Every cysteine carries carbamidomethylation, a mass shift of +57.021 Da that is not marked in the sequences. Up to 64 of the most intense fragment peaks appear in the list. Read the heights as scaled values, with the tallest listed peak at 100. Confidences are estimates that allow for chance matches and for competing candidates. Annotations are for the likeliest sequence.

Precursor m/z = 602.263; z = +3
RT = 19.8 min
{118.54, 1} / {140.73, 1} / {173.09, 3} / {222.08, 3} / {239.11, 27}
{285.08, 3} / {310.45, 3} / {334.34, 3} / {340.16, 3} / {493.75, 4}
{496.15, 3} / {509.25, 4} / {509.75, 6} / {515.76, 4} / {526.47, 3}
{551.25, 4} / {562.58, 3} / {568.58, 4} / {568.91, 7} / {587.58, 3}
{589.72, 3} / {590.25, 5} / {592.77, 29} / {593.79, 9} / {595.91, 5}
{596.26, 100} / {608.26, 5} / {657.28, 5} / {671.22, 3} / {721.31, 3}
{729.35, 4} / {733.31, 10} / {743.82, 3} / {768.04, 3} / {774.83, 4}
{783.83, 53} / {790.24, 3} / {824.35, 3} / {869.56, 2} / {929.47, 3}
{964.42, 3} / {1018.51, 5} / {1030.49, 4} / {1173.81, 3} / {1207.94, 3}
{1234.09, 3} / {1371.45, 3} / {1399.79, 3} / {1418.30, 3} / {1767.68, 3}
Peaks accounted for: y5 = 590.25, y12++ = 733.31, y13++ = 783.83, y14+++ = 568.58, b2 = 239.11, b3 = 340.16, b10++ = 608.26, b12++ = 721.31, y13-H2O++ = 774.83, precursor-H2O+++ = 596.26, y14+++ isotope = 568.91
Proposed sequence: THTGERPFECPECGK
Posterior probability: 0.90
Modified residues: only the fixed ones; Chemical formula: C74H113N23O26S2; Calculated mass: 1803.7669 Da; Share of listed intensity explained: 59%; Observed mass: 1803.767 Da; Stretches of unproven order: G4-C10, P11-E12, C13-K15

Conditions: Experimental condition: run type: standard. Fragmentation = HCD. Sample: chemically synthesised peptides.